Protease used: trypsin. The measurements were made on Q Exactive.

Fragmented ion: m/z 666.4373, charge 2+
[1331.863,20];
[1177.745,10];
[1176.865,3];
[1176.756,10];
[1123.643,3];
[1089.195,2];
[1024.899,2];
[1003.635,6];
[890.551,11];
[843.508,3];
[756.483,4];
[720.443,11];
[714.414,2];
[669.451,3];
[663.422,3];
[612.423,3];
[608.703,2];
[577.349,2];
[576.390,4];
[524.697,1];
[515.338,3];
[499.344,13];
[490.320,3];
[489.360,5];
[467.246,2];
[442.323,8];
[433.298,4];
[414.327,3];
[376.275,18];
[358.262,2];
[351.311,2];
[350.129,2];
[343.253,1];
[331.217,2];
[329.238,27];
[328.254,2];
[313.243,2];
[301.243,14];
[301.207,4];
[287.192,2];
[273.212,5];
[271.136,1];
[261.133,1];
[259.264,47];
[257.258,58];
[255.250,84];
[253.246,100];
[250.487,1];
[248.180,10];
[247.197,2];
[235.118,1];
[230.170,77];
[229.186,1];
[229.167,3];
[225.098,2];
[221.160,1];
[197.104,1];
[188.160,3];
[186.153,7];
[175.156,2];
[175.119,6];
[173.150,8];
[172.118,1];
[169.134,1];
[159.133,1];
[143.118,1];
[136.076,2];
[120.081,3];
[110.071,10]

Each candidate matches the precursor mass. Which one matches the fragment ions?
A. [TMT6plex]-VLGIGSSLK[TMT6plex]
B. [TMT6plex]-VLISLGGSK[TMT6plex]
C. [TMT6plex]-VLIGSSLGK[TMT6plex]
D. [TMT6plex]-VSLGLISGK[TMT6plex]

Selected: A, [TMT6plex]-VLGIGSSLK[TMT6plex].

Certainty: 0.99
What each peak is: [(376.275, "y1"), (489.360, "y2"), (576.390, "y3"), (663.422, "y4"), (720.443, "y5"), (890.551, "y7"), (1003.635, "y8"), (329.238, "b1"), (442.323, "b2"), (499.344, "b3"), (612.423, "b4"), (669.451, "b5"), (756.483, "b6"), (843.508, "b7"), (358.262, "y1-H2O"), (301.243, "a1"), (414.327, "a2"), (1331.863, "precursor"), (230.170, "intact tag")]